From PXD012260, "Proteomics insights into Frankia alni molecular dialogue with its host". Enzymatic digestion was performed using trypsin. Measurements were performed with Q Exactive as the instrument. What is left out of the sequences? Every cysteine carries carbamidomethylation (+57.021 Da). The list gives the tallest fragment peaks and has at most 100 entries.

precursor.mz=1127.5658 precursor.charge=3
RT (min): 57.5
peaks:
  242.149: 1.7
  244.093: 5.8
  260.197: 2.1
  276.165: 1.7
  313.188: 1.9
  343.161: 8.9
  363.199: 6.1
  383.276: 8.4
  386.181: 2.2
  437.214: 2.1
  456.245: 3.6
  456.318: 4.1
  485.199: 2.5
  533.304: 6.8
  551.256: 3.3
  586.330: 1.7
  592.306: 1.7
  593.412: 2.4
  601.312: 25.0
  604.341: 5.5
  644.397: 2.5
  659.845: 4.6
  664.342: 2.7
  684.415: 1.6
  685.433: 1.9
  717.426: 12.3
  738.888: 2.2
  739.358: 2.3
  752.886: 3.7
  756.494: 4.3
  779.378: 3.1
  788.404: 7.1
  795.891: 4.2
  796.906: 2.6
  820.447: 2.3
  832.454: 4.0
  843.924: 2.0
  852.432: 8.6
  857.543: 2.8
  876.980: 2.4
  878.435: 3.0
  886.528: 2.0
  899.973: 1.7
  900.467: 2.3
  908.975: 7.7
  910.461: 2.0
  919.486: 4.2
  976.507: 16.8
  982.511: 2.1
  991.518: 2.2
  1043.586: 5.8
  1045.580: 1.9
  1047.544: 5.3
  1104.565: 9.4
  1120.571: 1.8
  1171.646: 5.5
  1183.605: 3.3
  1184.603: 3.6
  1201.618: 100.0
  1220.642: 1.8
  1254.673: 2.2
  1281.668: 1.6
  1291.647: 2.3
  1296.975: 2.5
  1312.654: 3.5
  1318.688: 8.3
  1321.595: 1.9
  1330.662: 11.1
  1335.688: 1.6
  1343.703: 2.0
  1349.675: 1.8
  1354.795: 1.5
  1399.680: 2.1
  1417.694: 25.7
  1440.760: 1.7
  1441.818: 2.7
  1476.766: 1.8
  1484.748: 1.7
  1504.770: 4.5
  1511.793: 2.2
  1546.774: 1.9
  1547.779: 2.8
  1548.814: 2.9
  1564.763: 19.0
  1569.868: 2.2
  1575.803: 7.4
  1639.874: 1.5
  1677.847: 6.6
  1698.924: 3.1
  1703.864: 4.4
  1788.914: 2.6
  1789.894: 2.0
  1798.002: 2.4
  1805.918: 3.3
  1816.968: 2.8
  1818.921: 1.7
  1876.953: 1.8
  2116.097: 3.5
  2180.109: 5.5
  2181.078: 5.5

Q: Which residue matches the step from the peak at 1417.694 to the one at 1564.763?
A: Gap 147.069: phenylalanine (F), residue mass 147.068.

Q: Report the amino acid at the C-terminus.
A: Residue: arginine (R).

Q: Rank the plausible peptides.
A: LLRPLYTGEQM(ox)WAQLFSEPGAGSDLAGLSTR 99%

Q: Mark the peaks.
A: int(QL) = 242.149 | y2+ = 276.165 | int(AQL) = 313.188 | y3+ = 363.199 | b3+ = 383.276 | int(WAQ) = 386.181 | int(PGAGSD) = 485.199 | y5+ = 533.304 | b10++ = 586.330 | y13-H2O++ = 592.306 | b5+ = 593.412 | y13++ = 601.312 | y6+ = 604.341 | b11++ = 659.845 | y7+ = 717.426 | b12++ = 752.886 | b13++ = 788.404 | y8+ = 832.454 | b14-NH3++ = 843.924 | b14++ = 852.432 | b15-H2O++ = 899.973 | b15-NH3++ = 900.467 | b15++ = 908.975 | y9+ = 919.486 | y10+ = 976.507 | b16++ = 982.511 | b9+ = 1043.586 | y11+ = 1047.544 | y12+ = 1104.565 | b10+ = 1171.646 | y13-H2O+ = 1183.605 | y13-NH3+ = 1184.603 | y13+ = 1201.618 | y14-H2O+ = 1312.654 | b11+ = 1318.688 | y14+ = 1330.662 | y15-H2O+ = 1399.680 | y15+ = 1417.694 | b12-CH4SO+ = 1440.760 | a12+ = 1476.766 | b12+ = 1504.770 | b13-CH4SO+ = 1511.793 | y16+ = 1564.763 | b13+ = 1575.803 | y17+ = 1677.847 | b14+ = 1703.864 | y18+ = 1805.918 | y19+ = 1876.953 | b18-CH4SO+ = 2116.097

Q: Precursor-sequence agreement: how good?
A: Referenced to the computed m/z of 1127.5696, the error is -3.4 ppm.

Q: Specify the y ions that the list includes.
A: y2, y3, y5, y6, y7, y8, y9, y10, y11, y12, y13, y14, y15, y16, y17, y18 and y19.

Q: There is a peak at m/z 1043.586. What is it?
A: You are looking at b9+ at m/z 1043.586, which corresponds to the first 9 residues (LLRPLYTGE), charge 1+.